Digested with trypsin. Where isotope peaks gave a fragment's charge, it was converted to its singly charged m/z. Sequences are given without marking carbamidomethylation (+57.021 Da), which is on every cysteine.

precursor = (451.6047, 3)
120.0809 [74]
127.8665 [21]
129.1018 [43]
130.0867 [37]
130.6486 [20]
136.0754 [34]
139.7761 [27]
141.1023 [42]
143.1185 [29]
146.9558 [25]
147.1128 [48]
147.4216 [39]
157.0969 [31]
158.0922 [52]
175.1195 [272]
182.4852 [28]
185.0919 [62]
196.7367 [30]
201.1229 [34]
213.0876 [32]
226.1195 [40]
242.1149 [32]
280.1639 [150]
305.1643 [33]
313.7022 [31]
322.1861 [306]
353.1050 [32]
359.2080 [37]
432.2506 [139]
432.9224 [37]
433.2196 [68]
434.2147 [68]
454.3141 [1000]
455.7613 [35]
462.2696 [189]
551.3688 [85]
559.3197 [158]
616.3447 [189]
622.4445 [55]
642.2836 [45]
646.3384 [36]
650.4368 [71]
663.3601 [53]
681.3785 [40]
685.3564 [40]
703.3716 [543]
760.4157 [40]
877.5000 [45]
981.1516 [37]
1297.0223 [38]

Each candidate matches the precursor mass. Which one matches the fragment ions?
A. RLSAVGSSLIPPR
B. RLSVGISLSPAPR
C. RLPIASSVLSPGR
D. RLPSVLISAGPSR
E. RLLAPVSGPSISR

Choice E (RLLAPVSGPSISR). Looking at matched b and y ions, we get 1 for A, 2 for B, 2 for C, 2 for D and 9 for E.

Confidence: 0.99
Fragment annotation: internal PS-CO at 157.0969 | y(1)-NH3 at 158.0922 | y(1) at 175.1195 | internal PS at 185.0919 | internal SI at 201.1229 | internal SGP at 242.1149 | y(5)^2+ at 280.1639 | b(4) at 454.3141 | y(4) at 462.2696 | b(5) at 551.3688 | y(5) at 559.3197 | y(6) at 616.3447 | a(6) at 622.4445 | b(6) at 650.4368 | y(7)-H2O at 685.3564 | y(7) at 703.3716